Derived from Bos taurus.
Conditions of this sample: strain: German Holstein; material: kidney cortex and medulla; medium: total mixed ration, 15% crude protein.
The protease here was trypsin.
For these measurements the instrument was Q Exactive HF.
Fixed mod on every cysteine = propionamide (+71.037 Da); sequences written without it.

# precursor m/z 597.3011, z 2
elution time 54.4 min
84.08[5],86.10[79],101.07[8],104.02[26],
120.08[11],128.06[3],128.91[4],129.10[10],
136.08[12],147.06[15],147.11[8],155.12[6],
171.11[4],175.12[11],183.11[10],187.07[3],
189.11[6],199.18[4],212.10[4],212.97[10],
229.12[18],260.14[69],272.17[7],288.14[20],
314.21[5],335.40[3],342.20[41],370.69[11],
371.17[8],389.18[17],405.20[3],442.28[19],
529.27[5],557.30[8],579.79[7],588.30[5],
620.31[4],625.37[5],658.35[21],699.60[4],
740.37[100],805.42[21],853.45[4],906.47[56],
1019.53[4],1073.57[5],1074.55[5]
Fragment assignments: y1 = 175.12 | y2 = 272.17 | y4 = 442.28 | y5 = 557.30 | y6 = 658.35 | y7 = 805.42 | y8 = 906.47 | b2 = 288.14 | b3 = 389.18 | b3-H2O = 371.17 | a1 = 147.06 | a2 = 260.14 | precursor-H2O 2+ = 588.30 | internal-VA = 171.11 | imm(L/I) = 86.10 | imm(F) = 120.08
Assignment: CLTFTDVAPR
Confidence in the match: 99%
Could also be: -
Modifications: only the fixed ones
Elemental formula: C52H84N14O16S
Theoretical neutral mass: 1192.5910 Da
Mass error: -2.8 ppm
Share of listed intensity explained: 52%
Protein: Amine oxidase (AOC1, Q3MHQ1)
Protein's organism: Bos taurus
Neutral mass: 1192.588 Da
Residues the ladder does not order: C1-L2, V7-A8
Probably mixed in: IDIIPNPQER (2+), giving b2 = 229.12 | b3 = 342.20 | y4 = 529.27 | y6 = 740.37 | y7 = 853.45